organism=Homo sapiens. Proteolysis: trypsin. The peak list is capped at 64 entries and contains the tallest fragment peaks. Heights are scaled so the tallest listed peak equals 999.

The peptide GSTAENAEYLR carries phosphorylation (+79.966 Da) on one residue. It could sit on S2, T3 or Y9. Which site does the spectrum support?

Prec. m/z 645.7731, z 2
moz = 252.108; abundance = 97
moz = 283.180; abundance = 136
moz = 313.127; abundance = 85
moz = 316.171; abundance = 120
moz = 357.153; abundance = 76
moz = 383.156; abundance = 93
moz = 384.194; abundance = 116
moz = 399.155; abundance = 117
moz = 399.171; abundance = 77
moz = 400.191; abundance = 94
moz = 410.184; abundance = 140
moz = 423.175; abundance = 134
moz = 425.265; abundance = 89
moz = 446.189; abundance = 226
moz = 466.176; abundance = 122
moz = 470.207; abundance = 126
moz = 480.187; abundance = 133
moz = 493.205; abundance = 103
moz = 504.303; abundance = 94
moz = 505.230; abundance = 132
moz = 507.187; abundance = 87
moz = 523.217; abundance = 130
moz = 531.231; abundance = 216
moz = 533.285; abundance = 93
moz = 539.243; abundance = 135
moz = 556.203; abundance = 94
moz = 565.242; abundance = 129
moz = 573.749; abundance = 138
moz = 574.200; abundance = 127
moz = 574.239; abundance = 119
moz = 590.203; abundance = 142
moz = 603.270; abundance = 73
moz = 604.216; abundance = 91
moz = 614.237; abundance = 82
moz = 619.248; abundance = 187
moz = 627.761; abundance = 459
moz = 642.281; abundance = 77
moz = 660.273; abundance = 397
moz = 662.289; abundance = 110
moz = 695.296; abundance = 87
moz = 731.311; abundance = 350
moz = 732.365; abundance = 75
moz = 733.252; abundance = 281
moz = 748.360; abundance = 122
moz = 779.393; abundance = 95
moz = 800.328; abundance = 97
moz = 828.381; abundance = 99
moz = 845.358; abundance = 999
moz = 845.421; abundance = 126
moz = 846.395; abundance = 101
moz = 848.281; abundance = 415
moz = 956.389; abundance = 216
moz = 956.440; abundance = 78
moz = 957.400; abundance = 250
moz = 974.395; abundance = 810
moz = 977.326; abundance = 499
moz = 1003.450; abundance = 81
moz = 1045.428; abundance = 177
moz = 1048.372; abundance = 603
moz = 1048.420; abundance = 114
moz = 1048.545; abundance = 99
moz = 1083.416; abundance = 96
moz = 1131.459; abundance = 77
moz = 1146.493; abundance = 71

Site = Y9; peptide = GSTAENAEY(ph)LR. With the modification on Y9 there is a fit to y4 at 660.273, y6 at 845.358 and y7 at 974.395; with it on T3 there is not. Y9, not S2, is consistent with y4 at 660.273, y6 at 845.358 and y7 at 974.395.

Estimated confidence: 0.99
Labelled peaks:
ion	m/z
y5-H2O++	357.153
y6++	423.175
b5	446.189
y8++	523.217
y3	531.231
y9-NH3++	565.242
y9++	573.749
b7-NH3	614.237
y4	660.273
y5	731.311
y6	845.358
y7-H2O	956.389
y7-H2O iso1	957.400
y7	974.395
y8	1045.428
y9	1146.493